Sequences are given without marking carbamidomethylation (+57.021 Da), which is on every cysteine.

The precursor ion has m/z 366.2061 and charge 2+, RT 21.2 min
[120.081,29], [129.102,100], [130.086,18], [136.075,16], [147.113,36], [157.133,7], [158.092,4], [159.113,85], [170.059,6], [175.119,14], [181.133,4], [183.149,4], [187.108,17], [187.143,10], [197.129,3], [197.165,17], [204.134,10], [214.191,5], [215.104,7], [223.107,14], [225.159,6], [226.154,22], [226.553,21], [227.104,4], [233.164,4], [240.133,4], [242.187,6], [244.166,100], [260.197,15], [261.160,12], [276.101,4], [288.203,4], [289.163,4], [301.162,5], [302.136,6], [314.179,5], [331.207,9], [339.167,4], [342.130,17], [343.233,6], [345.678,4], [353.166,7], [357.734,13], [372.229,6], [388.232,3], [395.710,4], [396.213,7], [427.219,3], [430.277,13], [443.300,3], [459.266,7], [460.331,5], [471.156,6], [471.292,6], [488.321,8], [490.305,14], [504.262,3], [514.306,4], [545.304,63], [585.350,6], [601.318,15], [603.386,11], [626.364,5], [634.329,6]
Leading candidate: SVDVVGR (80%)
Ions assigned:
[120.081,29] unknown, [129.102,100] unknown, [130.086,18] unknown, [136.075,16] unknown, [147.113,36] unknown, [157.133,7] unknown, [158.092,4] y1-NH3, [159.113,85] a2, [170.059,6] unknown, [175.119,14] y1, [181.133,4] unknown, [183.149,4] unknown, [187.108,17] b2, [187.143,10] unknown, [197.129,3] unknown, [197.165,17] unknown, [204.134,10] unknown, [214.191,5] unknown, [215.104,7] unknown, [223.107,14] unknown, [225.159,6] unknown, [226.154,22] unknown, [226.553,21] unknown, [227.104,4] unknown, [233.164,4] unknown, [240.133,4] unknown, [242.187,6] unknown, [244.166,100] unknown, [260.197,15] unknown, [261.160,12] unknown, [276.101,4] unknown, [288.203,4] unknown, [289.163,4] unknown, [301.162,5] unknown, [302.136,6] b3, [314.179,5] y3-NH3, [331.207,9] y3, [339.167,4] unknown, [342.130,17] unknown, [343.233,6] unknown, [345.678,4] unknown, [353.166,7] unknown, [357.734,13] unknown, [372.229,6] unknown, [388.232,3] unknown, [395.710,4] unknown, [396.213,7] unknown, [427.219,3] unknown, [430.277,13] y4, [443.300,3] unknown, [459.266,7] unknown, [460.331,5] unknown, [471.156,6] unknown, [471.292,6] unknown, [488.321,8] unknown, [490.305,14] unknown, [504.262,3] unknown, [514.306,4] unknown, [545.304,63] y5, [585.350,6] unknown, [601.318,15] unknown, [603.386,11] unknown, [626.364,5] y6-H2O, [634.329,6] unknown

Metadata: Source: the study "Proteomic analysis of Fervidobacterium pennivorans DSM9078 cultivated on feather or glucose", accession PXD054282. Organism(s): Fervidobacterium pennivorans DSM 9078. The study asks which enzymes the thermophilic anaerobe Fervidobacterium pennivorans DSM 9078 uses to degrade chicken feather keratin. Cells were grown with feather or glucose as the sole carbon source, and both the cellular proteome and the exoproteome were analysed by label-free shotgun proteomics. Sample details: strain: DSM 9078; genome: CP003260. Digest: trypsin. Mass spectrometer: Orbitrap Exploris 480.